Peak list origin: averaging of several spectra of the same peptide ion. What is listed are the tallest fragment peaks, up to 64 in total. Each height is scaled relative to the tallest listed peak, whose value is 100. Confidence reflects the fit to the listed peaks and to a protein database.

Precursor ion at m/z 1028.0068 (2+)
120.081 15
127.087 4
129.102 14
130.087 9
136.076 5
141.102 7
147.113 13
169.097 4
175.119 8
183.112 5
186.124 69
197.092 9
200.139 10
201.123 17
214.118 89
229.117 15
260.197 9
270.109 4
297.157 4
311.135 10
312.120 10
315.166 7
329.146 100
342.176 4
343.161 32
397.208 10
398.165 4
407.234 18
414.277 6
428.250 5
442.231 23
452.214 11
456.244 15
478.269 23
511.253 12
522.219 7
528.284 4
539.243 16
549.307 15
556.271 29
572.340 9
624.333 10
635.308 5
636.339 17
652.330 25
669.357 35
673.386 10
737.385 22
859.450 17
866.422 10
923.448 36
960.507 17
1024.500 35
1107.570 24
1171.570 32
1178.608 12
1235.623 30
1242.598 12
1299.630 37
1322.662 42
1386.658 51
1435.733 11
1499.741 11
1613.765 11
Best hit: NVDLNLSGAFTGETSAAM(ox)LK (0.99)
Modified residues: oxidation on M18
Elemental formula: C87H143N23O32S
Calculated monoisotopic mass: 2053.9990 Da
Cleavages seen: 18 of 19
From protein: Triosephosphate isomerase (tpiA, P0A858)
Position in protein: 65-84
Protein's organism: Escherichia coli
Order not fixed by the main ion series: N1-V2
Ions assigned:
ion	m/z
Imm-F	120.081
y1-H2O	129.102
y1-NH3	130.087
y1	147.113
internal LS-H2O	183.112
a2	186.124
b2-NH3	197.092
internal LS	201.123
b2	214.118
internal DL	229.117
y2	260.197
internal NLS-H2O	297.157
b3-H2O	311.135
b3-NH3	312.120
internal NLS	315.166
b3	329.146
internal DLN	343.161
y3	407.234
y4-CH4SO	414.277
internal LNLS	428.250
b4	442.231
internal DLNL	456.244
y4	478.269
a5	528.284
b5-NH3	539.243
y5	549.307
b5	556.271
y6-CH4SO	572.340
y6	636.339
b6-NH3	652.330
b6	669.357
y7-CH4SO	673.386
y7	737.385
y9-CH4SO	859.450
y8	866.422
y9	923.448
y10-CH4SO	960.507
y10	1024.500
y11-CH4SO	1107.570
y11	1171.570
y12-CH4SO	1178.608
y13-CH4SO	1235.623
y12	1242.598
y13	1299.630
y14-CH4SO	1322.662
y14	1386.658
y15-CH4SO	1435.733
y15	1499.741
y16	1613.765

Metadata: Origin (species): Escherichia coli. For these spectra the fragmentation method was HCD.